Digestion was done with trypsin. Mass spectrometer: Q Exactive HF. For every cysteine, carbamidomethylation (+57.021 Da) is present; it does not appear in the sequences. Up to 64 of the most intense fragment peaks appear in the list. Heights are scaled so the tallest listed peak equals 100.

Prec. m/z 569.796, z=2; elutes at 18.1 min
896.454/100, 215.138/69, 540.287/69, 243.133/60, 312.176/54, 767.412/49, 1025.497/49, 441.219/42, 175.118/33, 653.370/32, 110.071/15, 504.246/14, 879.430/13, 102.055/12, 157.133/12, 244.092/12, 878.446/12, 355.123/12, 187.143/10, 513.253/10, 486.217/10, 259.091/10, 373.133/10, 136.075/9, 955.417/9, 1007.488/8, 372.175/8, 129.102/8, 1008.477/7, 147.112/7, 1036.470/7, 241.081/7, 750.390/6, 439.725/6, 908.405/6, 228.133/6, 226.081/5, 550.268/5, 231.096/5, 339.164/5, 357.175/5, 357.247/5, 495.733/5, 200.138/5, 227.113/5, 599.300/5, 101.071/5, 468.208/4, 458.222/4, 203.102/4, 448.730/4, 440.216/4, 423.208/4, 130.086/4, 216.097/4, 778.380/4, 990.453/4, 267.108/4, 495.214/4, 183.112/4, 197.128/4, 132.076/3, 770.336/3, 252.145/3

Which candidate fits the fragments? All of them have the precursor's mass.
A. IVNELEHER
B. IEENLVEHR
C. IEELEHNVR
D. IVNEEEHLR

B
Tally of matched b and y ions: 4 for A, 14 for B, 8 for C and 3 for D.

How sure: 99%
Peak identities: 102.055 = imm E, 110.071 = imm H, 175.118 = y1, 200.138 = internal-NL-CO, 215.138 = a2, 216.097 = internal-EN-CO, 226.081 = internal-EN-H2O, 228.133 = internal-NL, 231.096 = internal-EE-CO, 241.081 = internal-EE-H2O, 243.133 = b2, 244.092 = internal-EN, 259.091 = internal-EE, 267.108 = internal-EH, 312.176 = y2, 339.164 = internal-ENL-H2O, 355.123 = internal-EEN-H2O, 357.175 = internal-ENL, 372.175 = b3, 373.133 = internal-EEN, 423.208 = y3-H2O, 439.725 = y7-H2O 2+, 440.216 = y7-NH3 2+, 441.219 = y3, 448.730 = y7 2+, 458.222 = a4, 468.208 = b4-H2O, 486.217 = b4, 504.246 = y8-H2O 2+, 513.253 = y8 2+, 540.287 = y4, 599.300 = b5, 653.370 = y5, 750.390 = y6-NH3, 767.412 = y6, 878.446 = y7-H2O, 879.430 = y7-NH3, 896.454 = y7, 1007.488 = y8-H2O, 1008.477 = y8-NH3, 1025.497 = y8